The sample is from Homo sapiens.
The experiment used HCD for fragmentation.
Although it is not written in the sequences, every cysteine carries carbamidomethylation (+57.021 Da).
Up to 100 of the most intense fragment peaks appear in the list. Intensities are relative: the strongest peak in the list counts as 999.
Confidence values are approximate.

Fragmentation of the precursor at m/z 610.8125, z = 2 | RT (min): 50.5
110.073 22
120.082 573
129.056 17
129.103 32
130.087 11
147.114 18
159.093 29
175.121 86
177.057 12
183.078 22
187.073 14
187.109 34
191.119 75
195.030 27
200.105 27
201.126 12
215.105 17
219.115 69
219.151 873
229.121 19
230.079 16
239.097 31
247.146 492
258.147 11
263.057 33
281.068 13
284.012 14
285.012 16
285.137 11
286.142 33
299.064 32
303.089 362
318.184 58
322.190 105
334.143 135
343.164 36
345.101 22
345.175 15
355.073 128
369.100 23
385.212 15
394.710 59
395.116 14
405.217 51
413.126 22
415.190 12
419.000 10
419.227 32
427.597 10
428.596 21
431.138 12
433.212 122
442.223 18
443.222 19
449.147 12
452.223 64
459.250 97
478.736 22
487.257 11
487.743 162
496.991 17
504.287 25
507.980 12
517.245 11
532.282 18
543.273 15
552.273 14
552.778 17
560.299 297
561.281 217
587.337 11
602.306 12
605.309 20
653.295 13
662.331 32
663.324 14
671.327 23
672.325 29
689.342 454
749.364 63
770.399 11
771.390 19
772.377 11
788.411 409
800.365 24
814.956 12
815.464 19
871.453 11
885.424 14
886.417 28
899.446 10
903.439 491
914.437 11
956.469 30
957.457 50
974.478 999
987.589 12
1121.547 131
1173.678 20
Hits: {"VFADVETHFR": 0.99}
Precursor error: +9.7 ppm; Intensity explained: 82%; Measured neutral mass: 1219.610 Da
Ions assigned: 110.073 is H immonium | 120.082 is F immonium | 175.121 is y1 | 187.073 is int(AD) | 187.109 is int(DV-CO) | 191.119 is int(FA-CO) | 201.126 is int(VE-CO) | 215.105 is int(DV) | 219.115 is int(FA) | 219.151 is a2 | 229.121 is int(VE) | 247.146 is b2 | 285.137 is int(HF) | 286.142 is int(ADV) | 318.184 is b3 | 322.190 is y2 | 334.143 is int(FAD) | 345.175 is y5(2+) | 394.710 is y6(2+) | 405.217 is a4 | 433.212 is b4 | 442.223 is y3-NH3 | 443.222 is y7-H2O(2+) | 452.223 is y7(2+) | 459.250 is y3 | 478.736 is y8-H2O(2+) | 487.743 is y8(2+) | 504.287 is a5 | 532.282 is b5 | 543.273 is y4-NH3 | 552.273 is y9-H2O(2+) | 552.778 is y9-H2O(2+)+i | 560.299 is y4 | 561.281 is y9(2+) | 671.327 is y5-H2O | 689.342 is y5 | 770.399 is y6-H2O | 771.390 is y6-NH3 | 788.411 is y6 | 885.424 is y7-H2O | 886.417 is y7-NH3 | 903.439 is y7 | 956.469 is y8-H2O | 957.457 is y8-NH3 | 974.478 is y8 | 1121.547 is y9